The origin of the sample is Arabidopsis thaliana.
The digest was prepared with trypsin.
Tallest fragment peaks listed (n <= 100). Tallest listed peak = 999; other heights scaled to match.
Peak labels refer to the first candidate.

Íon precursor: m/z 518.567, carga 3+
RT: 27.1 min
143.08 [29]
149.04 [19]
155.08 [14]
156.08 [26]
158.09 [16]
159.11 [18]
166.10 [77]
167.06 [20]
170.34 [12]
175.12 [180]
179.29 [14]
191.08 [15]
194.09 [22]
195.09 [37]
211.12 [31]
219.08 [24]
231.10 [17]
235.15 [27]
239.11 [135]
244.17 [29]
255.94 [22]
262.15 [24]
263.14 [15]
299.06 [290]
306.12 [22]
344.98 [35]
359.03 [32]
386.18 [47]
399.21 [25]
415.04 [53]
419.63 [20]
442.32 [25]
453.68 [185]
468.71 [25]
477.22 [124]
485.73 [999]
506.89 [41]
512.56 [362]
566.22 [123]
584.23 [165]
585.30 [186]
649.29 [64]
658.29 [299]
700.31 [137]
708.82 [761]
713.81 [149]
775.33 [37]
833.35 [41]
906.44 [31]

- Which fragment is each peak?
  175.12 y1; 262.15 y2; 399.21 y3; 585.30 y4; 700.31 y5; 485.73 y7^2+; 658.29 y10^2+; 708.82 y11^2+; 239.11 b2; 584.23 b5; 158.09 y1-NH3; 477.22 y7-NH3^2+; 649.29 y10-H2O^2+; 566.22 b5-H2O; 211.12 a2; 512.56 p-H2O^3+; 231.10 internal-TE; 386.18 internal-DNR

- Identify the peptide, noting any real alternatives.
  HTETDNRDWHSR
P(correct): 99%

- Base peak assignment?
  That peak, m/z 485.73, is y7^2+: the last 7 residues (NRDWHSR), charge 2+.

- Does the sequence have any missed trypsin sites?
  1, after R7.